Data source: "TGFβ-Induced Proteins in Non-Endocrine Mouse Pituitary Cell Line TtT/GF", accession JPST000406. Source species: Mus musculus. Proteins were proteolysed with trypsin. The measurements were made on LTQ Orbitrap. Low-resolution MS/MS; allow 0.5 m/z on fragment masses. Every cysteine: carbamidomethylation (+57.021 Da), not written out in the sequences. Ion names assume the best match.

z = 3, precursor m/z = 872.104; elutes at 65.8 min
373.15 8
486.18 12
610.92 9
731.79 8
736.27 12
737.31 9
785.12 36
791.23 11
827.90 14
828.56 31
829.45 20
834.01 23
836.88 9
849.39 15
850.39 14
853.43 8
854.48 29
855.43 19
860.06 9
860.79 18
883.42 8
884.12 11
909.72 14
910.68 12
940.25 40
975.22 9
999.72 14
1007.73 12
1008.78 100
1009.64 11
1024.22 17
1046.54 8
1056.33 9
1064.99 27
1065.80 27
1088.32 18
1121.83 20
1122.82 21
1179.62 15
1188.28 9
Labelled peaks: 1046.54 (y9), 610.92 (y11^2+), 731.79 (y13^2+), 883.42 (y16^2+), 940.25 (y17^2+), 1008.78 (y18^2+), 1064.99 (y19^2+), 1121.83 (y20^2+), 834.01 (y22^3+), 373.15 (b3), 486.18 (b4), 736.27 (b6), 849.39 (b7), 785.12 (b14^2+), 853.43 (b15^2+), 1024.22 (b18^2+), 1088.32 (b19^2+), 1188.28 (b21^2+)
Proposed peptide: DEQLLHLSSELESSHNQVQSISK[Label:13C(6)], probability 99%
Cleavages seen: 13 of 22 | Species: Mus musculus